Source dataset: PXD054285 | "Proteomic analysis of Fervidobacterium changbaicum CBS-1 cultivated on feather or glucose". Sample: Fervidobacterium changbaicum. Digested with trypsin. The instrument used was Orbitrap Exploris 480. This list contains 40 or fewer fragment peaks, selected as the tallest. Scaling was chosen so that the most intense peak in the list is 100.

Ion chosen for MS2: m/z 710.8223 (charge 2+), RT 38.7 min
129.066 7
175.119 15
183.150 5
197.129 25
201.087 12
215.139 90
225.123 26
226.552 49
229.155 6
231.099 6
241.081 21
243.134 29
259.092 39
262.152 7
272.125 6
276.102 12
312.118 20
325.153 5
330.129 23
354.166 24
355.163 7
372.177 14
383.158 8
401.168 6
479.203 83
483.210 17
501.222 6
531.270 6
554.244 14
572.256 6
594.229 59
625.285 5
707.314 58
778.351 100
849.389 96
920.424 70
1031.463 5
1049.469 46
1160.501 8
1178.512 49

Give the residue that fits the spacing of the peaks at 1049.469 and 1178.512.
It works out to 129.043, which fits glutamate (E) (residue mass 129.043).

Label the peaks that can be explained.
* 778.351 = y7
* 849.389 = y8
* 215.139 = a2
* 479.203 = y4
* 920.424 = y9
* 594.229 = y5
* 707.314 = y6
* 1178.512 = y11
* 1049.469 = y10
* 259.092 = internal-EE
* 243.134 = b2
* 225.123 = b2-H2O
* 330.129 = internal-EEA
* 241.081 = internal-EE-H2O
* 312.118 = internal-EEA-H2O
* 483.210 = b4-H2O
* 175.119 = y1
* 554.244 = b5-H2O
* 372.177 = b3
* 201.087 = internal-EA
* 1160.501 = y11-H2O
* 262.152 = y2
* 572.256 = b5
* 501.222 = b4
* 231.099 = internal-EE-CO
* 401.168 = internal-EEAA
* 272.125 = internal-EAA
* 1031.463 = y10-H2O
* 625.285 = b6-H2O

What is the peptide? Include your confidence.
EIEEAAAIDGC(cam)SR
Estimated confidence: 99%

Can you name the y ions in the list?
y1, y2, y4, y5, y6, y7, y8, y9, y10 and y11.

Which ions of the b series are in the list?
b2, b3, b4 and b5.